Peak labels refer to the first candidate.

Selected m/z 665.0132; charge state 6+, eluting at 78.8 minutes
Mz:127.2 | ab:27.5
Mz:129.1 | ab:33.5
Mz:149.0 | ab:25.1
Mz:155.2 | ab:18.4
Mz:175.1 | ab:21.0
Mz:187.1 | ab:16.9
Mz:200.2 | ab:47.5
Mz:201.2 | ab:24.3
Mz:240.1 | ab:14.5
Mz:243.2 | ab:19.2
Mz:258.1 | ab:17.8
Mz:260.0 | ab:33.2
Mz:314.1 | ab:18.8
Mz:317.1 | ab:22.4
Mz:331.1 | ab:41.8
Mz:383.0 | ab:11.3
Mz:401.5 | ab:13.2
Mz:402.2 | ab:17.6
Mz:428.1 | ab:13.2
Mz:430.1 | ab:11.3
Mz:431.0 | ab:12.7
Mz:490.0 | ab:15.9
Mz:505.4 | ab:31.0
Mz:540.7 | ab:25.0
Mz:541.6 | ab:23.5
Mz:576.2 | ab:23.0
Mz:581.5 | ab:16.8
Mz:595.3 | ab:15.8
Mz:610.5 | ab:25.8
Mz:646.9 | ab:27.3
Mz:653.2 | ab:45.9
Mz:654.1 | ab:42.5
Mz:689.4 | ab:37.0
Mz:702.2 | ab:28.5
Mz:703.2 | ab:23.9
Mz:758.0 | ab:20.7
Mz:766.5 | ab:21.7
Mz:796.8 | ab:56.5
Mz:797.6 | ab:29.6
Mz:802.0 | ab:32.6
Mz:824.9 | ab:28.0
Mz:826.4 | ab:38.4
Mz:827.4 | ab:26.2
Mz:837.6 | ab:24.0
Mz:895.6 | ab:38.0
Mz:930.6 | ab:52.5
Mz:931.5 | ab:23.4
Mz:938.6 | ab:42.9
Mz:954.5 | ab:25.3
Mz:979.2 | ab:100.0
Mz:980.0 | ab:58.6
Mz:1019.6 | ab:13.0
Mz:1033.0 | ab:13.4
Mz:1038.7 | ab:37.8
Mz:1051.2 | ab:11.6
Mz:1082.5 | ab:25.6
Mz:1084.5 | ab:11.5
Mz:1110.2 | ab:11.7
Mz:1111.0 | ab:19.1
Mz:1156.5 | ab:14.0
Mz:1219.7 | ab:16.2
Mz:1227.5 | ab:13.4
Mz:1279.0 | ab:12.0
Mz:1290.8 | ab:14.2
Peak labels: 826.4 y7+; 954.5 y8+; 1082.5 y9+; 1219.7 y10+; 610.5 y10++; 766.5 y13++; 802.0 y14++; 837.6 y15++; 979.2 y18++; 653.2 y18+++; 1110.2 y20++; 895.6 y24+++; 938.6 y25+++; 260.0 b2+; 331.1 b3+; 576.2 b5+; 689.4 b6+; 1156.5 b21++; 1227.5 b23++; 129.1 y1-H2O+; 258.1 y2-H2O+; 314.1 b3-NH3+; 702.2 y19+++ or y12++; 930.6 y17++ or b9+; 827.4 y7+ iso1
Plausible peptides:
1) MQAMNILAGELEKLSHDFPGEAAQIAHQKPRPTVEK [near certain, 99%]
Formula: C174H282N50O53S2; Calculated monoisotopic mass: 3984.0350 Da; Error: +0.1 ppm; Intensity explained: 47%; Bonds covered: 15 of 35; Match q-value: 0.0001; Precursor neutral mass: 3984.036 Da; Residues whose order the peaks leave open: M1-Q2, M4-N5, L7-L11, K13-H16, D17-F18, P19-E21, Q24-A26, P30-K36

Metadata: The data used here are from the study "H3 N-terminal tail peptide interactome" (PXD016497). The origin of the sample is Xenopus laevis. Experimental condition: material: egg extract; extract: biotinylated H3.3 N-terminal tail peptide pull-down, streptavidin beads. Proteolysis was carried out with trypsin. Fragmentation was carried out by HCD, with Orbitrap Fusion as the instrument. Low-resolution MS/MS; allow 0.5 m/z on fragment masses.